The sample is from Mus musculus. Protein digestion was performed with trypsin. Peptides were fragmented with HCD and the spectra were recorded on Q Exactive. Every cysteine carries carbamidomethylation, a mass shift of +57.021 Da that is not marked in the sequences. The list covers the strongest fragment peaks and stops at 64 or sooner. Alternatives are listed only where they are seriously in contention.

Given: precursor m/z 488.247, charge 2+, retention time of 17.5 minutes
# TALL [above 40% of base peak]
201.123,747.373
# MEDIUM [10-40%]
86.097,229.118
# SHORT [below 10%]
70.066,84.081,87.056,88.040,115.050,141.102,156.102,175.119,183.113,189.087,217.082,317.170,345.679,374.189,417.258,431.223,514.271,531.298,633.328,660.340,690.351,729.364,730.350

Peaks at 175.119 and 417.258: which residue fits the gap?
Subtraction gives 242.139, which matches the residue mass of lysine (K) with a diglycine remnant of ubiquitin (242.138).

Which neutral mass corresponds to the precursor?
974.479 Da, the result of (m/z minus 1.00728) times 2.

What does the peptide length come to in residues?
7 residues long.

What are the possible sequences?
DISENK[+114.0429]R
Conf.: very high

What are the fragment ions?
86.097 imm. L/I | 87.056 imm. N | 88.040 a1 | 175.119 y1 | 189.087 internal-SE-CO | 201.123 a2 | 217.082 internal-SE | 229.118 b2 | 374.189 y5 2+ | 417.258 y2 | 514.271 y3-NH3 | 531.298 y3 | 660.340 y4 | 729.364 y5-H2O | 730.350 y5-NH3 | 747.373 y5

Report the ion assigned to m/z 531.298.
The ion at m/z 531.298 is y3, corresponding to the last 3 residues (NKR), charge 1+.

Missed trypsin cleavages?
None present.

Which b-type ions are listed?
b2.